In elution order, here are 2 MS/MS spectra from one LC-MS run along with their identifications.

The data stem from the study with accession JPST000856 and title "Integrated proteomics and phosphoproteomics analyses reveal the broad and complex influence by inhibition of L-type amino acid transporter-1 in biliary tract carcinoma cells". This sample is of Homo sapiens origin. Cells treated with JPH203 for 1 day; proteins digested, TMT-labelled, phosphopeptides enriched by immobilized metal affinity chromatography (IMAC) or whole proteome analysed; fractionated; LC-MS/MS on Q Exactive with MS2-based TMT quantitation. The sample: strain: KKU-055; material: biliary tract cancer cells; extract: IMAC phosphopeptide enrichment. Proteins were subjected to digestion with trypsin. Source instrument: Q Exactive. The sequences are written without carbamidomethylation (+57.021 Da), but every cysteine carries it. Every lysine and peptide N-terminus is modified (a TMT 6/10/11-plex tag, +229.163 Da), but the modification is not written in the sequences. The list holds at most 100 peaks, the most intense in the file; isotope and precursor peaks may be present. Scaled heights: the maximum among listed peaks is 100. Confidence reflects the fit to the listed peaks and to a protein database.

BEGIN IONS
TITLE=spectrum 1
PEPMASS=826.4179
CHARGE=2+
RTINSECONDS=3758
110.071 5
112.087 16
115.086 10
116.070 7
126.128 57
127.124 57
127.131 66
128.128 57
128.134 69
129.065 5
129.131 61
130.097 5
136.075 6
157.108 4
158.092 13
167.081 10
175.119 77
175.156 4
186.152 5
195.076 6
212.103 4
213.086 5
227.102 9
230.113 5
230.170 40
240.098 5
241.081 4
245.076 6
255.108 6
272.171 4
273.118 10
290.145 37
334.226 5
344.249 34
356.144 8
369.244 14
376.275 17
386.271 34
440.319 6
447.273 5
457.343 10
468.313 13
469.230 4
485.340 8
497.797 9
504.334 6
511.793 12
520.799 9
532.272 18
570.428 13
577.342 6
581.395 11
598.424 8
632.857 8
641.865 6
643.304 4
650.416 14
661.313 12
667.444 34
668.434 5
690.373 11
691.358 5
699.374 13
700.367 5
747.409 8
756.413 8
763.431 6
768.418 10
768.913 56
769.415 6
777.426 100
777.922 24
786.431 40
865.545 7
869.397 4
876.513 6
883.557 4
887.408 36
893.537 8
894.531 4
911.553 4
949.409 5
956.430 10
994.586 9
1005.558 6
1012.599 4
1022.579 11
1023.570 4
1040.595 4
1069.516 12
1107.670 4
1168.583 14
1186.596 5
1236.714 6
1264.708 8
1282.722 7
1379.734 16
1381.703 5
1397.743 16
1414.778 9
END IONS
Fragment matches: 175.119 [y1 +R] | 290.145 [y2 +D] | 532.272 [y4 +LE] | 661.313 [y5 +E] | 887.408 [y7 +PE] | 386.271 [b1 +R] | 485.340 [b2 +V] | 598.424 [b3 +L] | 157.108 [y1-H2O] | 158.092 [y1-NH3] | 273.118 [y2-NH3] | 643.304 [y5-H2O] | 869.397 [y7-H2O] | 956.430 [y8-H3PO4] | 1069.516 [y9-H3PO4] | 1168.583 [y10-H3PO4] | 468.313 [b2-NH3] | 581.395 [b3-NH3] | 667.444 [b4-H3PO4] | 747.409 [b4-H2O] | 893.537 [b6-H3PO4] | 447.273 [b6-H3PO4++] | 1022.579 [b7-H3PO4] | 511.793 [b7-H3PO4++] | 1264.708 [b9-H3PO4] | 632.857 [b9-H3PO4++] | 1379.734 [b10-H3PO4] | 690.373 [b10-H3PO4++] | 457.343 [a2] | 570.428 [a3] | 777.426 [precursor-H3PO4++] | 227.102 [internal-PE] | 245.076 [internal-ED] | 356.144 [internal-PEE] | 469.230 [internal-PEEL] | 112.087 [imm(R-NH3)] | 230.170 [intact tag] | 126.128 [tag reporter] | 127.124 [tag reporter] | 127.131 [tag reporter] | 128.128 [tag reporter] | 128.134 [tag reporter] | 129.131 [tag reporter] | 777.922 [precursor-H3PO4++ M+1]
Assignment: RVLS[Phospho]PEELEDR (prob. 99%)
PTMs: phosphorylation on S4
Intensity explained: 68%
Backbone bonds with an ion: 8 of 10
Order not fixed by the main ion series: P5-E6, L8-E9

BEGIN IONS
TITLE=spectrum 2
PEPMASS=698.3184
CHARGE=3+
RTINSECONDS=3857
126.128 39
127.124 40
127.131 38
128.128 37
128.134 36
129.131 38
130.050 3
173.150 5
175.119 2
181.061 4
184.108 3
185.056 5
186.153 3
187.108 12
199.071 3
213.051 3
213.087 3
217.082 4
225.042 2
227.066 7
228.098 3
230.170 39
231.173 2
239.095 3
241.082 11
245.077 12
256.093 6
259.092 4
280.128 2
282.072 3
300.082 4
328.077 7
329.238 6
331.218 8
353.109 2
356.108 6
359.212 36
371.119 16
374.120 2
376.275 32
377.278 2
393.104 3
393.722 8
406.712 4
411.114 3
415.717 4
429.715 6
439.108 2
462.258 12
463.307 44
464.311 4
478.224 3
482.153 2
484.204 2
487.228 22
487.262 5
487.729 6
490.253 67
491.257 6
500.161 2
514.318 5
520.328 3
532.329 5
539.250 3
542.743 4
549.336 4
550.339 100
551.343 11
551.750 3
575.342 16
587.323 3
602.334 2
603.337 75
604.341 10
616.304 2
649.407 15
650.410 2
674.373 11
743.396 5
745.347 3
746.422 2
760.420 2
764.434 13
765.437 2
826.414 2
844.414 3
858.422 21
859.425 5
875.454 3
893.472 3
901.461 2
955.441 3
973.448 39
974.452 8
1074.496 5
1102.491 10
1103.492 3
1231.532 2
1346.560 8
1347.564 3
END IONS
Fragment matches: 376.275 [y1 +K] | 463.307 [y2 +S] | 550.339 [y3 +S] | 649.407 [y4 +V] | 764.434 [y5 +D] | 893.472 [y6 +E] | 359.212 [b1 +E] | 490.253 [b2 +M] | 603.337 [b3 +L] | 674.373 [b4 +A] | 532.329 [y3-H2O] | 746.422 [y5-H2O] | 743.396 [b5-H3PO4] | 858.422 [b6-H3PO4] | 973.448 [b7-H3PO4] | 1102.491 [b8-H3PO4] | 1231.532 [b9-H3PO4] | 1346.560 [b10-H3PO4] | 331.218 [a1] | 462.258 [a2] | 575.342 [a3] | 187.108 [internal-VS] | 217.082 [internal-DE-CO] | 227.066 [internal-DE-H2O] | 241.082 [internal-EE-H2O] | 245.077 [internal-DE] | 259.092 [internal-EE] | 356.108 [internal-DEE-H2O] | 374.120 [internal-DEE] | 230.170 [intact tag] | 126.128 [tag reporter] | 127.124 [tag reporter] | 127.131 [tag reporter] | 128.128 [tag reporter] | 128.134 [tag reporter] | 129.131 [tag reporter] | 231.173 [intact tag M+1] | 377.278 [y1 M+1] | 464.311 [y2 M+1] | 491.257 [b2 M+1] | 551.343 [y3 M+1] | 604.341 [b3 M+1] | 650.410 [y4 M+1] | 765.437 [y5 M+1] | 859.425 [b6-H3PO4 M+1] | 974.452 [b7-H3PO4 M+1] | 1103.492 [b8-H3PO4 M+1] | 1347.564 [b10-H3PO4 M+1]
Assignment: EMLAS[Phospho]DDEEDVSSK (prob. 99%)
PTMs: phosphorylation on S5
Intensity explained: 81%
Backbone bonds with an ion: 10 of 13
Order not fixed by the main ion series: S5-E8